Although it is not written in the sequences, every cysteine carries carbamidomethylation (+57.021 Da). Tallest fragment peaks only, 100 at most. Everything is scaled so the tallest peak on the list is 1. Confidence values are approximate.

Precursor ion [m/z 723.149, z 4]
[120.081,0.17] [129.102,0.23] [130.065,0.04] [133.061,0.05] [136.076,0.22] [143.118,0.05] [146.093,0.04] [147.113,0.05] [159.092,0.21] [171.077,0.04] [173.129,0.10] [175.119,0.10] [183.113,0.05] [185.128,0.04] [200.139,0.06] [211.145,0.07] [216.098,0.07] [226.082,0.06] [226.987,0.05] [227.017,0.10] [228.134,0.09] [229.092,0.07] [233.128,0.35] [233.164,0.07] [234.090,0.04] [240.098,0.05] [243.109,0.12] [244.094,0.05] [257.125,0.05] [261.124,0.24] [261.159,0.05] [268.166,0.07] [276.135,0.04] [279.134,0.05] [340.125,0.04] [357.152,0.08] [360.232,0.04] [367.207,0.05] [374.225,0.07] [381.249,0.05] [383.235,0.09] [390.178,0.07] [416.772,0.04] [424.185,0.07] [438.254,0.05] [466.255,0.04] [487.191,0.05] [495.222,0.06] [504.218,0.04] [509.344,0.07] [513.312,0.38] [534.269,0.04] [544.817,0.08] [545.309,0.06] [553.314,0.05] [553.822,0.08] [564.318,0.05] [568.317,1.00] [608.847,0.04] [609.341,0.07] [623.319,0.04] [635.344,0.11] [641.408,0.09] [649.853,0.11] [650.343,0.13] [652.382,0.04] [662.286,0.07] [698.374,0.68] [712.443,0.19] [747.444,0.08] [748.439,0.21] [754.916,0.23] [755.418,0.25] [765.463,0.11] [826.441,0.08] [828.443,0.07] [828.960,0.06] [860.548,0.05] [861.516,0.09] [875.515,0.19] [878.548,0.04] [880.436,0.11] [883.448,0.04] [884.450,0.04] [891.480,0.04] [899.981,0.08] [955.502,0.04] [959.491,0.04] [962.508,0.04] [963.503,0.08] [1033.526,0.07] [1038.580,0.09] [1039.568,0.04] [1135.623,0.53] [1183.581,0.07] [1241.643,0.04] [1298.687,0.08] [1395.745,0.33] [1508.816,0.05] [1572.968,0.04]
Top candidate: QQKPVALINNQFLPYPYYAKPAAVR
ID confidence: 99%
Not ruled out: -
Modifications: none | Chemical formula: C137H209N35O34 | Intensity explained: 74% | Source protein: Kappa-casein (CSN3, P02668) | Residues: 65-89 | Measured neutral mass: 2888.567 Da | Residues whose order the peaks leave open: K3-A6, P21-V24
Assignments:
- imm F, 120.08
- imm Y, 136.08
- y1, 175.12
- int AL, 185.13
- int AK, 200.14
- int LP, 211.15
- int IN, 228.13
- int NN, 229.09
- b4-NH3^2, 233.13
- int FL-CO, 233.16
- b2-NH3, 240.10
- int NQ, 243.11
- b2, 257.13
- int PY, 261.12
- int FL, 261.16
- int PVA, 268.17
- int QF, 276.14
- int NNQ, 357.15
- b3-H2O, 367.21
- b7-H2O^2, 374.23
- int PVAL, 381.25
- b7^2, 383.24
- int NQF, 390.18
- int YPY, 424.19
- y8^2, 438.25
- int PYYA, 495.22
- int NNQF, 504.22
- y5, 513.31
- b10-H2O^2, 544.82
- b10-NH3^2, 545.31
- b10^2, 553.82
- b5-NH3, 564.32
- y10^2, 568.32
- b11-H2O^2, 608.85
- b11-NH3^2, 609.34
- int PYYAK, 623.32
- b6-NH3, 635.34
- y6, 641.41
- y11^2, 649.85
- b6, 652.38
- y12^2, 698.37
- y7, 712.44
- b7-H2O, 747.44
- b7-NH3, 748.44
- y13^2, 754.92
- y13^2 13C, 755.42
- b7, 765.46
- y14^2, 828.44
- b8-H2O, 860.55
- b8-NH3, 861.52
- y8, 875.52
- b8, 878.55
- y9, 1038.58
- y10, 1135.62
- y11, 1298.69
- y12, 1395.75
- y13, 1508.82

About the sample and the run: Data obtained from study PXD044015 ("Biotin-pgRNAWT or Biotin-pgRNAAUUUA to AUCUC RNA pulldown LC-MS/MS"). The sample was obtained from Homo sapiens. Sample details: material: cell lysate; extract: RNA pulldown eluate (biotinylated pgRNA bait). Enzyme used for proteolysis: trypsin. Tandem mass spectra were obtained on Orbitrap Exploris 480 by means of HCD fragmentation.